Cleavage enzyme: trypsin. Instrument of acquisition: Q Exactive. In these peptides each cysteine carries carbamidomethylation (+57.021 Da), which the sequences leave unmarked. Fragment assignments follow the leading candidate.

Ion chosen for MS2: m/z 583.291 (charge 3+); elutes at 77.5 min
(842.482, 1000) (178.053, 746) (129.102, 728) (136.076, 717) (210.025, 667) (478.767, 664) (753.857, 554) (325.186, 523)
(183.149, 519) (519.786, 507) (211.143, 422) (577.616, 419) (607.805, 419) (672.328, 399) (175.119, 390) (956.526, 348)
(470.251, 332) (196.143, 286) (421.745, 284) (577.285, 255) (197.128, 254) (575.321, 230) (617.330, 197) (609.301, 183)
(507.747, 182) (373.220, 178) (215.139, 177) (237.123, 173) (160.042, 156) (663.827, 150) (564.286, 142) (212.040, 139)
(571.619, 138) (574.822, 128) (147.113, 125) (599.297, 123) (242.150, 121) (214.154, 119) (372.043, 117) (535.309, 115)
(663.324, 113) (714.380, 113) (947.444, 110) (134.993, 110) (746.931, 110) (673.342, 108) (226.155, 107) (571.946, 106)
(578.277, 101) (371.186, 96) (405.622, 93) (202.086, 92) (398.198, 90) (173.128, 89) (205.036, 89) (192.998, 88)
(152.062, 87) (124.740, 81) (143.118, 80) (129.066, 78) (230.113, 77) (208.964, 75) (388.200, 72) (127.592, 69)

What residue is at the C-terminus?
R = arginine.

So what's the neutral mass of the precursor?
Subtract 1.00728 from the m/z and multiply the result by 3: 1746.851 Da.

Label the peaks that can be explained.
175.119: y1 +R; 371.186: y6^2; 507.747: y9^2 +MAA; 564.286: y10^2 +L; 607.805: y11^2 +S; 672.328: y12^2 +E; 753.857: y13^2 +Y; 242.150: b2 +QL; 398.198: y7-NH3^2; 663.324: y12-H2O^2; 214.154: a2; 577.285: prec-H2O^3; 577.616: prec-NH3^3; 136.076: imm Y; 663.827: y12-H2O^2 13C

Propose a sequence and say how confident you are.
#1 QLYESLMAAHASRDR, 99%

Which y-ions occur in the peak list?
y1, y6, y9, y10, y11, y12 and y13.

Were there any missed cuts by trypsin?
Missed cleavages: 1; C-terminal to R13.

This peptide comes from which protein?
Protein MIX23 (MIX23, Q4VC31, Homo sapiens), residues 55 to 69.